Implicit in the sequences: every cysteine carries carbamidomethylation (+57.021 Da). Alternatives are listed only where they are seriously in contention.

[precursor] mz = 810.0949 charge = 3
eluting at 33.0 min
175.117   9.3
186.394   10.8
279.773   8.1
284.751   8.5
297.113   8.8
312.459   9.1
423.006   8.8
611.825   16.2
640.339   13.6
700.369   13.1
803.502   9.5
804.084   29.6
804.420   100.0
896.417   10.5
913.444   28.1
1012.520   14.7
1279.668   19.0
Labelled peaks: {"y1": 175.117, "b4-NH3": 297.113, "y10++": 611.825, "y11++": 640.339, "b14-NH3++": 700.369, "prec-H2O+++": 804.084, "prec-NH3+++": 804.420, "y7-NH3": 896.417, "y7": 913.444, "y8": 1012.520, "y11": 1279.668}
Proposed peptide: QGAGLHKDTQIGPLVSKEQHER
Assignment confidence: 60%
Alternative assignments: none close
Neutral mass: 2427.263 Da

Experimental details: organism=Bacillus atrophaeus ATCC 9372. The sample: strain: ATCC 9372; material: spores; extract: SDS-PAGE single band, trypsin digest. Protein cleavage by trypsin. Acquisition was done on Q Exactive HF.